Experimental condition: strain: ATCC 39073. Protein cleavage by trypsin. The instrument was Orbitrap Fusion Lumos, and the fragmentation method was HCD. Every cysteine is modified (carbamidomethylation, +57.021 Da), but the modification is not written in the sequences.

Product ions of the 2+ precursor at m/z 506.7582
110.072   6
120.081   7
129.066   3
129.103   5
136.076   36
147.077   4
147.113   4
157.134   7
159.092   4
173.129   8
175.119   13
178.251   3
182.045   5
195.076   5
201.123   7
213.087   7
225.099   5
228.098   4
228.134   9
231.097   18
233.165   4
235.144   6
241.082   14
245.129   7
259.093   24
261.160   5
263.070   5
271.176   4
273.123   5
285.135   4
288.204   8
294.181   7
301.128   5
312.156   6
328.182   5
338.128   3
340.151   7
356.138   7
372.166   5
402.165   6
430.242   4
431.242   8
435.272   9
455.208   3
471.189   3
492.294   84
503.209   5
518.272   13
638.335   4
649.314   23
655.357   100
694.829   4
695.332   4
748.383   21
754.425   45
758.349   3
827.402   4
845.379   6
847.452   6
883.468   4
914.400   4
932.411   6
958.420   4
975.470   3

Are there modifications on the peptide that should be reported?
Negative.

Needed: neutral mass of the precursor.
The value is 1011.502 Da, the product of (m/z − 1.00728) and 2.

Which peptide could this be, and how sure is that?
EEVYGFLR
Estimated probability: 99%

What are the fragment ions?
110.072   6 none
120.081   7 imm. F
129.066   3 none
129.103   5 none
136.076   36 imm. Y
147.077   4 none
147.113   4 none
157.134   7 none
159.092   4 none
173.129   8 none
175.119   13 y1
178.251   3 none
182.045   5 none
195.076   5 none
201.123   7 none
213.087   7 none
225.099   5 none
228.098   4 none
228.134   9 none
231.097   18 a2
233.165   4 internal-FL-CO
235.144   6 none
241.082   14 b2-H2O
245.129   7 none
259.093   24 b2
261.160   5 internal-FL
263.070   5 none
271.176   4 y2-NH3
273.123   5 none
285.135   4 none
288.204   8 y2
294.181   7 none
301.128   5 none
312.156   6 none
328.182   5 y5²⁺
338.128   3 none
340.151   7 b3-H2O
356.138   7 none
372.166   5 none
402.165   6 none
430.242   4 none
431.242   8 none
435.272   9 y3
455.208   3 none
471.189   3 none
492.294   84 y4
503.209   5 b4-H2O
518.272   13 none
638.335   4 y5-NH3
649.314   23 none
655.357   100 y5
694.829   4 none
695.332   4 none
748.383   21 none
754.425   45 y6
758.349   3 none
827.402   4 none
845.379   6 none
847.452   6 none
883.468   4 y7
914.400   4 none
932.411   6 none
958.420   4 none
975.470   3 none

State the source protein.
Protein translocase subunit SecA (secA, Q2RLX5), residues 743 to 750 (not unique: other genes encoding it, 1).

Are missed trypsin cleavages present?
None present.